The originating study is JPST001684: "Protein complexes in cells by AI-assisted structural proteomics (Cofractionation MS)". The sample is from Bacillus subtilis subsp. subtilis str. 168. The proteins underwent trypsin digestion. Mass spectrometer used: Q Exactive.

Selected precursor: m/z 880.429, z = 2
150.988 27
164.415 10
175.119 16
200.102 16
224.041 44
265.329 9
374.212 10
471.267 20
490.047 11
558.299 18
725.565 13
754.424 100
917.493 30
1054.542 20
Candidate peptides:
* QASYQQHYPVSPAQR: 99%
PTMs: none; Chemical formula: C77H114N24O24; Calculated monoisotopic mass: 1758.8438 Da; Matched intensity: 67%; Backbone bonds with an ion: 8 of 14; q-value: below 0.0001; Protein match: Surfactin synthase subunit 2 (srfAB, Q04747); Organism: Bacillus subtilis; Observed mass: 1758.843 Da; Stretches of unproven order: Q1-A2, S3-Q6, P9-V10, A13-Q14
Peak assignments:
* 175.119 = y1
* 200.102 = b2
* 374.212 = y3
* 471.267 = y4
* 558.299 = y5
* 754.424 = y7
* 917.493 = y8
* 1054.542 = y9